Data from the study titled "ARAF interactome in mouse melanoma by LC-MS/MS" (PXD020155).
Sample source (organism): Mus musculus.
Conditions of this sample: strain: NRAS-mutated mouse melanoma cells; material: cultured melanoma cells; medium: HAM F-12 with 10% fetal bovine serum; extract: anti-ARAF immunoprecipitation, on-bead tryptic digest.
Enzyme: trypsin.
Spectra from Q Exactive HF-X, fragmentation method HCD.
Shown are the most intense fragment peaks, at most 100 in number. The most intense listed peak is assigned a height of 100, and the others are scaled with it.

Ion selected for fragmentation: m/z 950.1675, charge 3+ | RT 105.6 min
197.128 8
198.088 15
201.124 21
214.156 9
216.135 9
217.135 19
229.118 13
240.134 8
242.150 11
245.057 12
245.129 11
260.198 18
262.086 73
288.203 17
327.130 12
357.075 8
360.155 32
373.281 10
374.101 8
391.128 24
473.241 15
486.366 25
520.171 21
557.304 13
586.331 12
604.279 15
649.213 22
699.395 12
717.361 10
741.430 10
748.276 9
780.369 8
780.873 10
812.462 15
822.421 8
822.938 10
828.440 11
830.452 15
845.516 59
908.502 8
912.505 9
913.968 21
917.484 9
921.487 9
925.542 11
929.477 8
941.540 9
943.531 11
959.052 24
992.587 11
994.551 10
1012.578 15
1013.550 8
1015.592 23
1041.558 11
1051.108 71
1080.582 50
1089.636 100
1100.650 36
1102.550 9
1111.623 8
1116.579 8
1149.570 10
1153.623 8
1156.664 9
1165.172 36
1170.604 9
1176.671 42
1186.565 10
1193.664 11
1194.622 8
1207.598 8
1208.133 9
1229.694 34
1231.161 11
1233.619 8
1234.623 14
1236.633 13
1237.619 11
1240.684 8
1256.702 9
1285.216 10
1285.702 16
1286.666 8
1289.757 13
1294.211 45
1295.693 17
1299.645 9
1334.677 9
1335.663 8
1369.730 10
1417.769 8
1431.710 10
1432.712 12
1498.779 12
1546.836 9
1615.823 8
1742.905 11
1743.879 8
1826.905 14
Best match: NM[Oxidation]EEEVAITRIEQLSPFPFDLLLK
Conf.: 99%
Modifications: oxidation on M2; Calculated monoisotopic mass: 2847.4728 Da; Precursor mass error: +2.7 ppm; Explained intensity: 59%; Species: Mus musculus; Order not fixed by the main ion series: N1-M2, T9-I11, E12-Q13, P18-D20, L23-K24
Assigned peaks:
260.198  y2
373.281  y3
486.366  y4
845.516  y7
992.587  y8
1089.636  y9
1176.671  y10
1289.757  y11
1546.836  y13
959.052  y16++
1015.592  y17++
1051.108  y18++
1100.650  y19++
1165.172  y20++
1229.694  y21++
1294.211  y22++
262.086  b2
391.128  b3
520.171  b4
649.213  b5
748.276  b6
780.369  b13++
1156.664  y20-NH3++
1285.216  y22-H2O++
1285.702  y22-NH3++
198.088  b2-CH4SO
245.057  b2-NH3
327.130  b3-CH4SO
374.101  b3-NH3
201.124  int LS
214.156  int QL-CO
217.135  int PF-CO
229.118  int EV
242.150  int QL
245.129  int PF
360.155  int PFD
473.241  int PFDL
604.279  int PFPFD
717.361  int PFPFDL
780.873  b13++ isotope